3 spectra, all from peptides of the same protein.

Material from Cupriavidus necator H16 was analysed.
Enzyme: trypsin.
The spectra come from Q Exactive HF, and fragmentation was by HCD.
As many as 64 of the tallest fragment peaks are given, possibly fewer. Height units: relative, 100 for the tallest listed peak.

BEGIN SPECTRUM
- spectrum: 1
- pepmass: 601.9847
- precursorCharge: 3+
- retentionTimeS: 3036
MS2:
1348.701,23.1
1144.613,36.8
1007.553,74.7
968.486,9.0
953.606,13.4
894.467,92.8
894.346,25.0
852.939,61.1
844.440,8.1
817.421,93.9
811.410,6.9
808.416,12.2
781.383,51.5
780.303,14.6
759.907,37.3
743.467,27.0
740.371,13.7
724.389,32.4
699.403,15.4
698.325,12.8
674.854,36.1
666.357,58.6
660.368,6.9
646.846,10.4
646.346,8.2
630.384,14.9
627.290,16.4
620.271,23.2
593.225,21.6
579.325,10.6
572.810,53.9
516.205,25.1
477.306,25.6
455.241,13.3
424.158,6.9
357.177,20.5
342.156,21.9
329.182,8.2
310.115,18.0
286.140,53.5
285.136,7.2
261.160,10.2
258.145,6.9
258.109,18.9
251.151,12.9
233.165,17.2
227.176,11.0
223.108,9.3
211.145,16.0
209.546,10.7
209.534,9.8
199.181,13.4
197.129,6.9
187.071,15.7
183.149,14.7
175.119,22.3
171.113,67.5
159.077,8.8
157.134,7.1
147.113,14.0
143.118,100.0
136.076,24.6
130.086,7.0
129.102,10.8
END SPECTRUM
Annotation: 175.119 is y1 | 579.325 is y5 | 666.357 is y6 | 781.383 is y7 | 894.467 is y8 | 1007.553 is y9 | 1144.613 is y10 | 572.810 is y10²⁺ | 646.346 is y11²⁺ | 1348.701 is y12 | 674.854 is y12²⁺ | 724.389 is y13²⁺ | 759.907 is y14²⁺ | 817.421 is y15²⁺ | 852.939 is y16²⁺ | 171.113 is b2 | 286.140 is b3 | 357.177 is b4 | 808.416 is y15-H2O²⁺ | 143.118 is a2 | 258.145 is a3 | 329.182 is a4 | 159.077 is int. AD-CO | 187.071 is int. AD | 199.181 is int. LL-CO | 227.176 is int. LL | 251.151 is int. HL | 258.109 is int. ADA | 285.136 is int. FH | 342.156 is int. GFH | 455.241 is int. GFHL | 136.076 is Y immonium | 646.846 is y11²⁺ isotope
Sequence: VADAVGFHLLDSGALYR [confident, 99%]

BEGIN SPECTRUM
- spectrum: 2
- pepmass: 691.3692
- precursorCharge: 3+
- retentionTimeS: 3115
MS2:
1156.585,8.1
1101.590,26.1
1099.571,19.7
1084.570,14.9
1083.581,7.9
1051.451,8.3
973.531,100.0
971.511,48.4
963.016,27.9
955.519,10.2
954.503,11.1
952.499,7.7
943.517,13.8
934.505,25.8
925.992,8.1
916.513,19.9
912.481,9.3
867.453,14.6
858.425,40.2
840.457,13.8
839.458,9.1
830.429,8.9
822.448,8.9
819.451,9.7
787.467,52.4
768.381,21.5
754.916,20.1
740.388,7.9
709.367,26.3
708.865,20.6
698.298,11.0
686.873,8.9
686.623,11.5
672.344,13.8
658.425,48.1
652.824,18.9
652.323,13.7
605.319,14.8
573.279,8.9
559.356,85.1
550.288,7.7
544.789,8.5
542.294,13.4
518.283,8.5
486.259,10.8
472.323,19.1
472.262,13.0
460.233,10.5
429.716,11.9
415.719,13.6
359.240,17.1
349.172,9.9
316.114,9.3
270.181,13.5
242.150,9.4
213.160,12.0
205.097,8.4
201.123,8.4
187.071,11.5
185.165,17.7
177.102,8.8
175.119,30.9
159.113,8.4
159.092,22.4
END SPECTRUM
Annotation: 175.119 is y1 | 359.240 is y3 | 472.323 is y4 | 559.356 is y5 | 658.425 is y6 | 787.467 is y7 | 916.513 is y8 | 973.531 is y9 | 1101.590 is y10 | 934.505 is y16²⁺ | 963.016 is y17²⁺ | 205.097 is b2 | 573.279 is b5 | 672.344 is b6 | 858.425 is b7 | 429.716 is b7²⁺ | 971.511 is b8 | 486.259 is b8²⁺ | 1099.571 is b9 | 550.288 is b9²⁺ | 1156.585 is b10 | 955.519 is y9-H2O | 1083.581 is y10-H2O | 1084.570 is y10-NH3 | 542.294 is y10-H2O²⁺ | 925.992 is y16-NH3²⁺ | 954.503 is y17-NH3²⁺ | 177.102 is a2 | 830.429 is a7 | 943.517 is a8 | 187.071 is int. GE | 201.123 is int. SL | 242.150 is int. LQ | 316.114 is int. GEE | 159.092 is W immonium
Sequence: FGPDRVWLQGEEVSLAIR [confident, 99%]

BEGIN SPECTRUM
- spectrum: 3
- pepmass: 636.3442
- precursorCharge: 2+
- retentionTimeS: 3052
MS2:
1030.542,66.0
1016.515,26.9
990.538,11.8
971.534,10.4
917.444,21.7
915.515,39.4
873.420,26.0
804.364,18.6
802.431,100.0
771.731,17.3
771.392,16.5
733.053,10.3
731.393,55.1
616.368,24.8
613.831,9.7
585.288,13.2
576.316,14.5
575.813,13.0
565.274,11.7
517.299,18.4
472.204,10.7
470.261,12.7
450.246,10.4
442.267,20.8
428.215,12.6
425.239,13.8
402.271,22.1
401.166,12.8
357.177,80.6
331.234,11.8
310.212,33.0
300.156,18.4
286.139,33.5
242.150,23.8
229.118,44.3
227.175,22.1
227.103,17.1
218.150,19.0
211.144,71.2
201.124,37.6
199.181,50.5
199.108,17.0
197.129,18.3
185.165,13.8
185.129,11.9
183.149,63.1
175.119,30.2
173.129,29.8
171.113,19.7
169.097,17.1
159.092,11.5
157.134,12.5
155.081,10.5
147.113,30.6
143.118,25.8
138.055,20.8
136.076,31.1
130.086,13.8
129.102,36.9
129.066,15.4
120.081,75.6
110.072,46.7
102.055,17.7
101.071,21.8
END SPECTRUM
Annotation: 147.113 is y1 | 218.150 is y2 | 331.234 is y3 | 402.271 is y4 | 517.299 is y5 | 616.368 is y6 | 731.393 is y7 | 802.431 is y8 | 915.515 is y9 | 1030.542 is y10 | 129.066 is b2 | 242.150 is b3 | 357.177 is b4 | 470.261 is b5 | 129.102 is y1-H2O | 130.086 is y1-NH3 | 201.124 is y2-NH3 | 101.071 is a2 | 442.267 is a5 | 286.139 is int. GID | 300.156 is int. DLA | 401.166 is int. ADVD
Sequence: AGIDLADVDALAK [confident, 99%]

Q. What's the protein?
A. Cytidylate kinase (cmk, Q0KDH7).

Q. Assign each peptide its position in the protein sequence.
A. VADAVGFHLLDSGALYR (24-40), AGIDLADVDALAK (49-61), FGPDRVWLQGEEVSLAIR (70-87).

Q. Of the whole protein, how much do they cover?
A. The sequence coverage is 48 of 222 residues, equal to 22%.